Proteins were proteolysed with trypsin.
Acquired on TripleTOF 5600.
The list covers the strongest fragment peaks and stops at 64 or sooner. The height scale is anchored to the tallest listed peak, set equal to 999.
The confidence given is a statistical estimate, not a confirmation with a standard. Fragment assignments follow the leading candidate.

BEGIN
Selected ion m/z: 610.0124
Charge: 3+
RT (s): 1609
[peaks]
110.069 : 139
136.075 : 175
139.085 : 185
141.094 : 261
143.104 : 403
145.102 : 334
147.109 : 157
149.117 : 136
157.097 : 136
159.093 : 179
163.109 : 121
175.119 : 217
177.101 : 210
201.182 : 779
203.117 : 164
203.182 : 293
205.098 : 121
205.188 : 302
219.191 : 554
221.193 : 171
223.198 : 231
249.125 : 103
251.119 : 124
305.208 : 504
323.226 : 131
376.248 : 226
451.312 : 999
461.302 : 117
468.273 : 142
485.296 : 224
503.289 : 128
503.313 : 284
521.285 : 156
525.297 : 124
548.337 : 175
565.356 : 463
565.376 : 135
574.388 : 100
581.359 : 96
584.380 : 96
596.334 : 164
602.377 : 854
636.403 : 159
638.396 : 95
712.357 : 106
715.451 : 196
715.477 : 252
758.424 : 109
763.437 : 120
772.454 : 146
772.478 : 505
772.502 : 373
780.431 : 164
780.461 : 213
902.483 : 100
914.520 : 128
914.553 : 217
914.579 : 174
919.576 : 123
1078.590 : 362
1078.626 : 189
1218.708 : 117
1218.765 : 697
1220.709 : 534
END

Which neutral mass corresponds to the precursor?
The m/z less the proton mass (1.00728), all multiplied by 3, is 1827.015 Da.

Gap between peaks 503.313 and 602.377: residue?
They sit 99.064 apart, and that matches valine (V) (residue mass 99.068).

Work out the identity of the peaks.
y1 +K(itraq8) (451.312); y2 +N (565.356); y3 +A (636.403); y5 +GS (780.461); b2 +(itraq8)-PT (503.313); b3 +V (602.377); b4 +L (715.477); b5 +G (772.478); y2-NH3 (548.337); y5-NH3 (763.437); b2-H2O (485.296); b3-H2O (584.380); a3 (574.388); precursor(2+) (914.520)

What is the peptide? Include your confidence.
1. (itraq8)-PTVLGFEGSANK(itraq8) (0.99)